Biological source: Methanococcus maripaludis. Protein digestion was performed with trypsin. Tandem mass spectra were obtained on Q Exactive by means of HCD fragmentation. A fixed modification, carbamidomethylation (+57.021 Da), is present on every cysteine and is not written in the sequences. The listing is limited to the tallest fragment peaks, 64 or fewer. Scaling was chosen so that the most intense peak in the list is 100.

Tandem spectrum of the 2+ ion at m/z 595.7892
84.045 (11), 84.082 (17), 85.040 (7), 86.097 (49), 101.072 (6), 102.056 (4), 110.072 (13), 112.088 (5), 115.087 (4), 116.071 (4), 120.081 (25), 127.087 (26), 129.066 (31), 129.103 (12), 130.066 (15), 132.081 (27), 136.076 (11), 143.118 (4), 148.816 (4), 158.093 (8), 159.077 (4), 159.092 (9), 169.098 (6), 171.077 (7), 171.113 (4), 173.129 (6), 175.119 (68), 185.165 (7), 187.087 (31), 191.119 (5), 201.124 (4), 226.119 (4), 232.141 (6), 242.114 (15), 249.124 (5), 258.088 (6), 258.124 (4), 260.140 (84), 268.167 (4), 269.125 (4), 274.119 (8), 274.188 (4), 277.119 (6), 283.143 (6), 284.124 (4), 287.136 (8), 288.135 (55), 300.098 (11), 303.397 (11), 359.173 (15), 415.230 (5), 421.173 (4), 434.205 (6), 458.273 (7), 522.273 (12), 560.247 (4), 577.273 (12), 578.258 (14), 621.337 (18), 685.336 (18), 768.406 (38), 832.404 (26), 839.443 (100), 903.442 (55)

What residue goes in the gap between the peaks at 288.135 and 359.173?
The separation is 71.038, consistent with alanine (A) at residue mass 71.037.

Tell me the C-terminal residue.
Residue: arginine (R).

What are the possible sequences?
TWAFYTM[+15.9949]VR
ID confidence: 99%
Other contenders: none

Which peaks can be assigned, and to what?
immonium R-NH3 = 112.09, immonium F = 120.08, immonium Y = 136.08, y1-NH3 = 158.09, immonium W = 159.09, y1 = 175.12, a2 = 260.14, y2 = 274.19, b2 = 288.14, b3 = 359.17, y4-CH4SO = 458.27, y4 = 522.27, y5-CH4SO = 621.34, y5 = 685.34, y6-CH4SO = 768.41, y6 = 832.40, y7-CH4SO = 839.44, y7 = 903.44

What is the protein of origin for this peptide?
Valine--tRNA ligase (valS, Q6LZP0), residues 494 to 502.